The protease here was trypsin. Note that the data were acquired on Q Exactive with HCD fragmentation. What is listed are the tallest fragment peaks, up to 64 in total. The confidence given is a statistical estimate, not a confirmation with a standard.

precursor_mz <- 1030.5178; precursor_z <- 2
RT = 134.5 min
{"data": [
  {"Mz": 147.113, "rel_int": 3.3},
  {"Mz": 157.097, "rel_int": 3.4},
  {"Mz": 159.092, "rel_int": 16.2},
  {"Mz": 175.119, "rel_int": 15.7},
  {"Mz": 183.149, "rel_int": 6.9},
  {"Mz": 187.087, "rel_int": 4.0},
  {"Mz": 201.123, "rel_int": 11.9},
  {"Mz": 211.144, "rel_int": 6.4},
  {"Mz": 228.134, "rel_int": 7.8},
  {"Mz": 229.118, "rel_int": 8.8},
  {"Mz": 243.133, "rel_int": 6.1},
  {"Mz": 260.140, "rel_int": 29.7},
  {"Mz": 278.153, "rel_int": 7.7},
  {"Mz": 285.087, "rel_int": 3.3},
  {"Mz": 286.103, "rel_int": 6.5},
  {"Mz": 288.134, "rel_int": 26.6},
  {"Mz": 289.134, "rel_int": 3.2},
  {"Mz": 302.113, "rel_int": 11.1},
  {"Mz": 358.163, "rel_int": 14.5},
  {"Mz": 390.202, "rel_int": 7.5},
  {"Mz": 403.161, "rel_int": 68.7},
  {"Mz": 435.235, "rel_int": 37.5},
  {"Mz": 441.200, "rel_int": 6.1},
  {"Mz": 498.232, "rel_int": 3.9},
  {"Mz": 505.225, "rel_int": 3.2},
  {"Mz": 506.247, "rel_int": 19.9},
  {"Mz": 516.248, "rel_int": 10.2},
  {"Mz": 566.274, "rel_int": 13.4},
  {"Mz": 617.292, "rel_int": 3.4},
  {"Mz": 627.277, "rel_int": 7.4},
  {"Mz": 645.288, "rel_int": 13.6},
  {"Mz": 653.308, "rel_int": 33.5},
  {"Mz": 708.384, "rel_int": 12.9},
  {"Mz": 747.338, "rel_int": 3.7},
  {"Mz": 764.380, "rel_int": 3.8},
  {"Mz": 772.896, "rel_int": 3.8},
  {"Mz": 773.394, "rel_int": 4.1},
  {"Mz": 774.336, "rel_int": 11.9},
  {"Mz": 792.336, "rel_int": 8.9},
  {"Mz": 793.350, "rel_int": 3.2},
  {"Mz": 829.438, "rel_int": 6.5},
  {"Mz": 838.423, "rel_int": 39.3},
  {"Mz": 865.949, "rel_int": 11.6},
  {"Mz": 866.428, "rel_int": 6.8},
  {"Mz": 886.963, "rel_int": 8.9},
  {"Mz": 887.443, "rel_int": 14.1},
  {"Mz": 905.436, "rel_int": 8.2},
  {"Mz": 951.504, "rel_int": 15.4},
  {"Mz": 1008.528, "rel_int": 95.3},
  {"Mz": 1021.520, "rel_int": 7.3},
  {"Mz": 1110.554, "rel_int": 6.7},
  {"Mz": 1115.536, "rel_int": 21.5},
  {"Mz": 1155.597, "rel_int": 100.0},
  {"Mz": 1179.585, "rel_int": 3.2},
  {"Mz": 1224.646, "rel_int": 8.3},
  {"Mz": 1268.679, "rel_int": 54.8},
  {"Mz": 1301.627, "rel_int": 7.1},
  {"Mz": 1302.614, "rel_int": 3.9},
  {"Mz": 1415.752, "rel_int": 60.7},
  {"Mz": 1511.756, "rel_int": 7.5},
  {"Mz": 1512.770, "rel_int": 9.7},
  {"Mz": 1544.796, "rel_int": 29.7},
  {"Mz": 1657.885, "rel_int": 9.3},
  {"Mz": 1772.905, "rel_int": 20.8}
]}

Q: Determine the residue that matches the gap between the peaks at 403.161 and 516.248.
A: The peaks are 113.087 apart, matching leucine or isoleucine (L/I) with residue mass 113.084.

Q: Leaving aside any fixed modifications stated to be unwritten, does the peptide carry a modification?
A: Yes, list carbamidomethylation on K11.

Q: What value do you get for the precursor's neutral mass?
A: Neutral mass: 2059.021 Da; formula: (m/z − 1.00728) × 2.

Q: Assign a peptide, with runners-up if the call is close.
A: TWDLEFLFGIK[Carbamidomethyl]SMPYR
Estimated confidence: 90%
Lower-ranked matches: none found

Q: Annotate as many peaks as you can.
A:
175.119	y1 +R
435.235	y3 +PY
566.274	y4 +M
653.308	y5 +S
838.423	y6 +K[Carbamidomethyl]
951.504	y7 +I
1008.528	y8 +G
1155.597	y9 +F
1268.679	y10 +L
1415.752	y11 +F
708.384	y11²⁺
1544.796	y12 +E
772.896	y12²⁺
1657.885	y13 +L
829.438	y13²⁺
1772.905	y14 +D
886.963	y14²⁺
288.134	b2 +TW
403.161	b3 +D
516.248	b4 +L
645.288	b5 +E
905.436	b7 +FL
764.380	y12-NH3²⁺
498.232	b4-H2O
627.277	b5-H2O
774.336	b6-H2O
260.140	a2
617.292	a5
1021.520	precursor-H2O²⁺
201.123	internal-DL-CO
229.118	internal-DL
243.133	internal-LE
302.113	internal-WD
358.163	internal-DLE
390.202	internal-LEF
159.092	immonium W
773.394	y12²⁺ isotope

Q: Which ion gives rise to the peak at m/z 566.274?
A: The ion y4 accounts for m/z 566.274: the last 4 residues (MPYR), charge 1+.

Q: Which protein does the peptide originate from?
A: Vitellogenin (NEMVEDRAFT_v1g205229, A7S177), residues 1193 to 1208.